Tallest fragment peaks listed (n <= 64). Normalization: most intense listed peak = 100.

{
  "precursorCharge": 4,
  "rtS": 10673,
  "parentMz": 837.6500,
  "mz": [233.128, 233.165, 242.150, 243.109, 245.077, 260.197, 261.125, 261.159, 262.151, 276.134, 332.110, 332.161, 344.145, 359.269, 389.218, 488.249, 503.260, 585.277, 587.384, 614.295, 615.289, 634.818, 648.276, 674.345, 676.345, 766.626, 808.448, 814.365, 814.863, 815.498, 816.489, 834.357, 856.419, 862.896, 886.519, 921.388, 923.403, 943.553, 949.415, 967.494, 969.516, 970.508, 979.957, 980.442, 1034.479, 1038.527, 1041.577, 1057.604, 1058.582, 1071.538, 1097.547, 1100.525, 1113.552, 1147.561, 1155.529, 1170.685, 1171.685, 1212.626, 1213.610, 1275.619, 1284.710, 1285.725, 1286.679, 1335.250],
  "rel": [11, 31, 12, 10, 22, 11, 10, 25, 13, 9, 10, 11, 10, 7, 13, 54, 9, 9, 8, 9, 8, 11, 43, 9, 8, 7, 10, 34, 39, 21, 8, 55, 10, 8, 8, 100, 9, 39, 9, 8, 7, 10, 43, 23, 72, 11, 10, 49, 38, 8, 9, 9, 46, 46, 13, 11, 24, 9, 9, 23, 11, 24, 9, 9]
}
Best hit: NKDDRPNTDIVDEDPYAIQIISWC(+57.02)PESR via the M+1 peak 0.90
PTMs: carbamidomethylation on C24 | Calculated mass: 3345.5572 Da | Species: Homo sapiens | Order not shown by the fragments: N1-I10, D12-D14, Y16-A17, P25-E26, S27-R28
Marked peaks: {"int(PY-CO)": 233.128, "int(IQ)": 242.150, "int(DE)": 245.077, "int(PY)": 261.125, "y2": 262.151, "int(PYA)": 332.161, "int(VDE)": 344.145, "y4": 488.249, "b10^2": 585.277, "b11^2": 634.818, "y5": 648.276, "b14^2": 814.365, "b14^2 isotope": 814.863, "y6": 834.357, "b15^2": 862.896, "y7": 921.388, "b17^2": 979.957, "y8": 1034.479, "b19^2": 1100.525, "y9": 1147.561, "b21^2": 1213.610, "y10": 1275.619}

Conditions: Sample species: Homo sapiens. Experimental condition: material: colon mucosa biopsy (sigmoid); clinical group: ulcerative colitis (non-inflamed tissue); method: nanoLC C18, Q Exactive Plus, positive DDA, label-free. The proteins had been digested by trypsin. Fragmentation by HCD.